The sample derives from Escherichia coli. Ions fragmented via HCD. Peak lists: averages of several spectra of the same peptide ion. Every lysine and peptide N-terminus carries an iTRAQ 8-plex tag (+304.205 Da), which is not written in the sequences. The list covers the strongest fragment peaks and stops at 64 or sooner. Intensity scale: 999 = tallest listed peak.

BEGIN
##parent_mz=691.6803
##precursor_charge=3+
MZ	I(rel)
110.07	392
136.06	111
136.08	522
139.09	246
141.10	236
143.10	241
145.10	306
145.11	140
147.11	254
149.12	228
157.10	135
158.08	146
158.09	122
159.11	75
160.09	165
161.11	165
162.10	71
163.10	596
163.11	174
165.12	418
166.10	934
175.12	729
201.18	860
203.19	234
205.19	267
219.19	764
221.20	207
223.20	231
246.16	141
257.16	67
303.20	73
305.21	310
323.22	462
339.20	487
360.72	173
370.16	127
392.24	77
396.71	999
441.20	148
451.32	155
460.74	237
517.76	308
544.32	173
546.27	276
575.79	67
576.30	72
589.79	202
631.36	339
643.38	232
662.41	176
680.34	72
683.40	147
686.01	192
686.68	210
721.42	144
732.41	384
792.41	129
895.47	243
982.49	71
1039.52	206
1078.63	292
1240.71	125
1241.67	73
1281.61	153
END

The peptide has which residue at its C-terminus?
Arginine, R.

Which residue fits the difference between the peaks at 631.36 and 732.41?
The difference is 101.05, which corresponds to threonine (T), residue mass 101.05.

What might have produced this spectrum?
1. RTDDQNGSYTSNGVVR (0.99)

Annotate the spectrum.
136.08 immonium Y, 158.09 y1-17, 175.12 y1, 257.16 y2-17, 305.21 tag ion, 339.20 b3(2+), 396.71 b4(2+), 460.74 b5(2+), 517.76 b6(2+), 544.32 y5, 546.27 b7(2+), 589.79 b8(2+), 631.36 y6, 686.01 precursor-17(3+), 732.41 y7, 792.41 b4, 895.47 y8, 982.49 y9, 1039.52 y10, 1281.61 y12

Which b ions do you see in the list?
b3, b4, b5, b6, b7 and b8.